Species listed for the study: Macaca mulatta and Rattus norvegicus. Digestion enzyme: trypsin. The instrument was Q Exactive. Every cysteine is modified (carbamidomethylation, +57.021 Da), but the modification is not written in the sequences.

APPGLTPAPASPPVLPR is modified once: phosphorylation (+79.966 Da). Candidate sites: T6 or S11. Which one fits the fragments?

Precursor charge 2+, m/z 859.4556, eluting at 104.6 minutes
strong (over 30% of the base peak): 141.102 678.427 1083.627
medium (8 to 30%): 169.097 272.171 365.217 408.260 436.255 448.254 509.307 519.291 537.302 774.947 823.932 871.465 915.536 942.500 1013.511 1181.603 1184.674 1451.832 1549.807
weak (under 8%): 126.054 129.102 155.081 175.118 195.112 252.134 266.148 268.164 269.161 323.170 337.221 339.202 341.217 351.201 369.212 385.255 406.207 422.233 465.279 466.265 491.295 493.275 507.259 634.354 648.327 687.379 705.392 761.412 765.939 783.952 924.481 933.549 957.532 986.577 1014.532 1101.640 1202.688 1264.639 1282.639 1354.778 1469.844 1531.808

Answer: S11 (APPGLTPAPAS[Phospho]PPVLPR). The fragment evidence, b6 at 537.302, y9 at 1013.511 and y11 at 1181.603, agrees with S11 but not with T6.

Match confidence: confident
Fragment matches:
678.427: y6
1083.627: y11-H3PO4
141.102: a2
169.097: b2
1181.603: y11
537.302: b6
1451.832: y15-H3PO4
436.255: b5
519.291: b6-H2O
774.947: y16-H3PO4++
365.217: int. PPGL
915.536: y9-H3PO4
1549.807: y15
1184.674: y12-H3PO4
823.932: y16++
509.307: a6
408.260: a5
1013.511: y9
272.171: y2
942.500: b11-H3PO4
323.170: b4
466.265: int. PPGLT
705.392: b8
268.164: int. PGL
385.255: y3
252.134: int. PPG
155.081: int. PG
369.212: int. PGLT
1282.639: y12
507.259: y9++
175.118: y1
1354.778: y14-H3PO4
1531.808: y15-H2O
634.354: b7
266.148: b3
986.577: y10-H3PO4
1264.639: y12-H2O
687.379: b8-H2O
195.112: int. PP